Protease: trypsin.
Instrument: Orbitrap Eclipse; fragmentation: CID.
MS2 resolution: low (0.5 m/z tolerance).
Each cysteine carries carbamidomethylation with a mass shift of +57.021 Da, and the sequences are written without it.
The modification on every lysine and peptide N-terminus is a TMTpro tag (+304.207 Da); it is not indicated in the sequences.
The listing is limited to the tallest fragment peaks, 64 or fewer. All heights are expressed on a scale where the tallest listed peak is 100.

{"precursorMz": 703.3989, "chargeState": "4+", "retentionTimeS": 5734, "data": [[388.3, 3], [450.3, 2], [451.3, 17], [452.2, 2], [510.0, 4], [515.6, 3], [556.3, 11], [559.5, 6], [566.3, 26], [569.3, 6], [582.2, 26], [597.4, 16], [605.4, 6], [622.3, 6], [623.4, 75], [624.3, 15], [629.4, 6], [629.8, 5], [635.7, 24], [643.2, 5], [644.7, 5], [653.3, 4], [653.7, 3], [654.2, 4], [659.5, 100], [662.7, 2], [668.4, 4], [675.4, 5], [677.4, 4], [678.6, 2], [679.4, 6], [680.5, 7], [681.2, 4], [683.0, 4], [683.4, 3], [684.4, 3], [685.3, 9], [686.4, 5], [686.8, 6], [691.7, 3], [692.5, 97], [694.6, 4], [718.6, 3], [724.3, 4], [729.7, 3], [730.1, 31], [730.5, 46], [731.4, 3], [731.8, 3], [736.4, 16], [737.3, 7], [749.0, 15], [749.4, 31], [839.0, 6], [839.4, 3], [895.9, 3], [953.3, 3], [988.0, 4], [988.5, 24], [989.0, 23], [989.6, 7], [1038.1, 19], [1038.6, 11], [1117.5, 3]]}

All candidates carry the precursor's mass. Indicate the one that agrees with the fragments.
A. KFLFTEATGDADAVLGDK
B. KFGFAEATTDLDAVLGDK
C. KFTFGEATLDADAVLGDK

B. Matching b and y ions: 11 for A, 13 for B and 10 for C.

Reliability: 0.99
Peak identities: y1 at 451.3; y1 M+1 at 452.2; y2 at 566.3; y3 at 623.4; y3 M+1 at 624.3; y4 at 736.4; b10 2+ at 839.0; b13 2+ at 988.5